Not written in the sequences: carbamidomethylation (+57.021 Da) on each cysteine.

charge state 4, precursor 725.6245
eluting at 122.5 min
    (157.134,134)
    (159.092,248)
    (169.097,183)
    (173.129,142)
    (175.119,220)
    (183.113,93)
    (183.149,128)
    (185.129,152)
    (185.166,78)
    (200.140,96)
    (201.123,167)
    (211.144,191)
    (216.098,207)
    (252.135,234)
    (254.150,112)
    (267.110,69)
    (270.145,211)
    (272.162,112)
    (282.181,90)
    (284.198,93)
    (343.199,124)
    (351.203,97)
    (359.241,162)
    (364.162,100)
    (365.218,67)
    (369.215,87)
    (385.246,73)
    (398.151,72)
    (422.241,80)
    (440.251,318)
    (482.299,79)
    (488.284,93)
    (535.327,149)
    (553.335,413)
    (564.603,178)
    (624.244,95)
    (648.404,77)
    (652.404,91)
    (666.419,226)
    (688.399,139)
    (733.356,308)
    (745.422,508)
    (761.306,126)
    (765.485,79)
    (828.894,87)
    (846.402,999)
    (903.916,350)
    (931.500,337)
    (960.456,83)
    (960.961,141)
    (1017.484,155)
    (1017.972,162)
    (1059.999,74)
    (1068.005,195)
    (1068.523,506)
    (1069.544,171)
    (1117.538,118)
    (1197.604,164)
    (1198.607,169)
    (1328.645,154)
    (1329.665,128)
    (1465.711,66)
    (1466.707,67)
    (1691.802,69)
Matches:
1. LPATVAIVTNIDPEHMEHWGSIEALR: 0.99
Modified residues: none | Formula: C129H203N35O39S | Calculated mass: 2898.4698 Da | Cleavages seen: 19 of 25 | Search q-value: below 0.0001 | Protein match: UDP-N-acetylmuramate--L-alanine ligase (murC, Q5LU62) | Protein positions: 177-202 | Organism: Ruegeria pomeroyi | Residues whose order the peaks leave open: L1-P2, T4-V5, P13-E14, E17-H18, S21-I22, A24-L25
Fragment assignments:
175.119 y1
359.241 y3
488.284 y4
688.399 y6
745.422 y7
931.500 y8
1197.604 y10
1328.645 y11
1465.711 y12
733.356 y12^2+
1691.802 y14
846.402 y14^2+
564.603 y14^3+
903.916 y15^2+
960.456 y16^2+
1017.484 y17^2+
1068.005 y18^2+
1117.538 y19^2+
211.144 b2
282.181 b3
482.299 b5
553.335 b6
666.419 b7
765.485 b8
365.218 b4-H2O
535.327 b6-H2O
648.404 b7-H2O
183.149 a2
157.134 internal AI-CO
169.097 internal PA
173.129 internal TV-CO
183.113 internal TV-H2O
185.129 internal AI
201.123 internal TV
216.098 internal TN
252.135 internal PAT-H2O
254.150 internal ATV-H2O
267.110 internal EH
270.145 internal PAT
272.162 internal ATV
284.198 internal VAI
343.199 internal ATVA
364.162 internal PEH
369.215 internal PATV
385.246 internal TVAI
398.151 internal EHM
440.251 internal PATVA
624.244 internal PEHME
761.306 internal PEHMEH
159.092 immonium W
960.961 y16^2+ isotope
1198.607 y10 isotope
1466.707 y12 isotope

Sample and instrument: Organisms in this study: Alteromonas macleodii and Ruegeria pomeroyi DSS-3. Experimental condition: strain: DSS-3; material: cells; medium: acetate. Digestion of the proteins employed trypsin. Spectra from Orbitrap Fusion.